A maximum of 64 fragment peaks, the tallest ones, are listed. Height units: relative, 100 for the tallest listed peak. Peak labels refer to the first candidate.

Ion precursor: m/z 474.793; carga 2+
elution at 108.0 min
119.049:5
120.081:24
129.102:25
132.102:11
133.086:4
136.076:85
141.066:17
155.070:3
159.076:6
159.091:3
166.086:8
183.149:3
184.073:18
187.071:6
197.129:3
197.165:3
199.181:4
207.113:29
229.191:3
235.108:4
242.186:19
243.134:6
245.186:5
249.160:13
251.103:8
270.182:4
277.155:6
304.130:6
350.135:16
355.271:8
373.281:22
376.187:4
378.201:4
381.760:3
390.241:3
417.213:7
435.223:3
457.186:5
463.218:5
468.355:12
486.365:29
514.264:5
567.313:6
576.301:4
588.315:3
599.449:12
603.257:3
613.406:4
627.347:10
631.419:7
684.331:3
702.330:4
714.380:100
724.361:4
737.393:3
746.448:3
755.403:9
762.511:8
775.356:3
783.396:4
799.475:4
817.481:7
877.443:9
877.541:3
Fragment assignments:
y1 132.102
y2 245.186
y3 373.281
y4 486.365
y5 599.449
y6 762.511
y6^2 381.760
y7 877.541
b2 187.071
b3 350.135
b4 463.218
b5 576.301
b7 817.481
y3-H2O 355.271
y4-H2O 468.355
b7-H2O 799.475
a2 159.076
a4 435.223
int. YLI 390.241
immonium Y 136.076
Interpretation: ADYLIKLL
Estimated confidence: fair
Other candidates: ADYLLKLL - speculative
Neutral mass: 947.571 Da

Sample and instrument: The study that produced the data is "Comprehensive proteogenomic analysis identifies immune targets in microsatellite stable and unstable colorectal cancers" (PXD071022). Species: Homo sapiens. Sample details: material: primary tumor tissue (large intestine); clinical group: colorectal adenocarcinoma; extract: HLA class I peptides (W6/32 immunoprecipitation). Enzyme field: none; sample not digested. Note that the instrument was Orbitrap Ascend.